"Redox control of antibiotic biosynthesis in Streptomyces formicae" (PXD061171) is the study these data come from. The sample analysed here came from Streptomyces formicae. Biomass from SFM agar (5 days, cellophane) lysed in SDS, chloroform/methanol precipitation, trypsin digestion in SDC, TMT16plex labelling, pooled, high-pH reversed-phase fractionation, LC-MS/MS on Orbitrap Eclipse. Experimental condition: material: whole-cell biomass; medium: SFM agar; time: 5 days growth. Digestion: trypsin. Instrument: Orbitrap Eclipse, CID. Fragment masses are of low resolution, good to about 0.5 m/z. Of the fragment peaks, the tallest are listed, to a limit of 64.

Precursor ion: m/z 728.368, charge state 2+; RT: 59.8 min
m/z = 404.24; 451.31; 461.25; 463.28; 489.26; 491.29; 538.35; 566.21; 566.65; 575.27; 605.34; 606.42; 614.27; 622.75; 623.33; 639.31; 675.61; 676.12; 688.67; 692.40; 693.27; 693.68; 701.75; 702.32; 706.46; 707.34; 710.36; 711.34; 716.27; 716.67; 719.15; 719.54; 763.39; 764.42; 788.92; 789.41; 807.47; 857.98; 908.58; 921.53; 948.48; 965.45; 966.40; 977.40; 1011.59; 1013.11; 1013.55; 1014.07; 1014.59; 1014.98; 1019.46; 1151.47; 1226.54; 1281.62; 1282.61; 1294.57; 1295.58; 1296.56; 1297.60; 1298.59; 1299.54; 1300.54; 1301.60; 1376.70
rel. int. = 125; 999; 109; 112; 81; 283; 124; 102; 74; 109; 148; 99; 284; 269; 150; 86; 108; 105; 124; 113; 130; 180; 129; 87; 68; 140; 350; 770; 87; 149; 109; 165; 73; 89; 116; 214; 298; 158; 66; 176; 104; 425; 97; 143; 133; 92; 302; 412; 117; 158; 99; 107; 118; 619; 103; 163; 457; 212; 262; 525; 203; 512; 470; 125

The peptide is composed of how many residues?
Residue count: 11.

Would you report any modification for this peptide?
Yes. The peptide carries the following: a TMTpro tag on the N-terminus.

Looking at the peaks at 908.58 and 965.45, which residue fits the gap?
gap=56.87; residue=glycine (G); residue mass=57.02

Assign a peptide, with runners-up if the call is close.
[TMTpro]-WGGSAGQAFDR
Chance of being right: 0.99
Alternatives: none

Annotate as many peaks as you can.
693.27 → y6+
764.42 → y7+
908.58 → y9+
965.45 → y10+
491.29 → b1+
605.34 → b3+
692.40 → b4+
763.39 → b5+
948.48 → b7+
1019.46 → b8+
1281.62 → b10+
463.28 → a1+
719.54 → precursor-H2O++
966.40 → y10+ M+1
1282.61 → b10+ M+1

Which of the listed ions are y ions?
y6, y7, y9 and y10.

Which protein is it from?
Aminopeptidase Y (Arg, Lys, Leu preference) (KY5_6276c, A0A291QII5), residues 278 to 288.

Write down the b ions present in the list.
b1, b3, b4, b5, b7, b8 and b10.